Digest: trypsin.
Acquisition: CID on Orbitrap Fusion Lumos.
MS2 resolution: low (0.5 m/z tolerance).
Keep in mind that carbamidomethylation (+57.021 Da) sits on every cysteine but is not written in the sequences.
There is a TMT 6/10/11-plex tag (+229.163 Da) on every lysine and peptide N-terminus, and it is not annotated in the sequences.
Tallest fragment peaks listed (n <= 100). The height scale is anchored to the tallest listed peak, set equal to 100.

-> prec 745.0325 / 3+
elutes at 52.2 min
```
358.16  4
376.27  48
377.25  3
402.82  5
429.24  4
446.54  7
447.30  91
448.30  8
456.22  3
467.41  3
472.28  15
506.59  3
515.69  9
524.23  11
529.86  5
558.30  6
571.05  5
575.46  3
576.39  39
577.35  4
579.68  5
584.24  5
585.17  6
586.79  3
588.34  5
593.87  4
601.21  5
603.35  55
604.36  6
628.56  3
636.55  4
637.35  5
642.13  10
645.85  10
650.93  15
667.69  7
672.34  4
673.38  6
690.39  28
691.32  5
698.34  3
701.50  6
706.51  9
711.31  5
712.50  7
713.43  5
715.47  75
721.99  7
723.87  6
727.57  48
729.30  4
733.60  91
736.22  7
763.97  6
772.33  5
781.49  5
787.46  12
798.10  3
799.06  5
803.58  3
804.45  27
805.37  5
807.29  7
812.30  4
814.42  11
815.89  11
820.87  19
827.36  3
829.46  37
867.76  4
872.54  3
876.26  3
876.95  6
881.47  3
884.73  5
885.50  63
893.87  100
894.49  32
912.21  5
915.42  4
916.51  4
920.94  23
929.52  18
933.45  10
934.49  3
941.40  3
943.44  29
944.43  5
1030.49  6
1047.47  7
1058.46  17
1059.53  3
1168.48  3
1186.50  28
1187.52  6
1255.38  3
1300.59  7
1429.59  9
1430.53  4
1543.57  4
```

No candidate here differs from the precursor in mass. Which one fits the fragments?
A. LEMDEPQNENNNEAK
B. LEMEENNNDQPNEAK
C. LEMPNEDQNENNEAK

(C)

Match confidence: 99%
Assignments:
376.27	y1
377.25	y1 iso1
447.30	y2
448.30	y2 iso1
472.28	b2
515.69	y7-NH3^2+ or y7-H2O^2+
524.23	y7^2+
558.30	y3-H2O
576.39	y3
577.35	y3 iso1
588.34	y8^2+
593.87	b8^2+
603.35	b3
604.36	b3 iso1
645.85	y9^2+
650.93	b9^2+
673.38	y4-NH3
690.39	y4
691.32	y4 iso1
706.51	b10-H2O^2+
715.47	b10^2+
772.33	b11^2+
787.46	y5-NH3
804.45	y5
805.37	y5 iso1
814.42	b5
815.89	y12^2+
829.46	b12^2+
881.47	y13^2+
893.87	b13^2+
929.52	b14^2+
933.45	y6
934.49	y6 iso1
943.44	b6
944.43	b6 iso1
1047.47	y7
1058.46	b7
1059.53	b7 iso1
1186.50	b8
1187.52	b8 iso1
1300.59	b9
1429.59	b10
1430.53	b10 iso1